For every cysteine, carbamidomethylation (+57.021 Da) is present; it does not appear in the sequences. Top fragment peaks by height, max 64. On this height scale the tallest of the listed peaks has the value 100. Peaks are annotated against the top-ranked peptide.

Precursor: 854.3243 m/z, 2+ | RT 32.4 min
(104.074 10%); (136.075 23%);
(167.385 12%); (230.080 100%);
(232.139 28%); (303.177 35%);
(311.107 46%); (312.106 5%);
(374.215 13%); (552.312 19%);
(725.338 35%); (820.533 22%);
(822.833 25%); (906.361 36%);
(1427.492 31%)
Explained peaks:
Y immonium 136.075
y2 232.139
y3 303.177
b2 311.107
y4 374.215
y9 906.361
Peptide matches:
1. YM(ox)EM(ox)TNDDCAAAAGR (0.90)
Modified residues: oxidation on M2 and oxidation on M4; Formula: C65H102N20O28S3; Calculated monoisotopic mass: 1706.6335 Da; Precursor mass error: +0.3 ppm; Bonds covered: 5 of 14; From protein: LP24076p (nis, Q9VQ22); Protein positions: 532-546; Order not fixed by the main ion series: Y1-M2, E3-N6, D7-A11, G14-R15

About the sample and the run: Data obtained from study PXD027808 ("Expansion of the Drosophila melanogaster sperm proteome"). Sample source (organism): Drosophila melanogaster. Proteomic analysis of sperm isolated from seminal vesicles of Drosophila melanogaster males to expand the sperm proteome. Sperm came from 7-day-old virgin and mated males, about 300 males pooled per replicate, with two biological replicates per condition planned. Experimental condition: strain: w1118; material: sperm from seminal vesicles; time: 7 days old; medium: cornmeal medium. The sample was digested using trypsin. The data come from Q Exactive.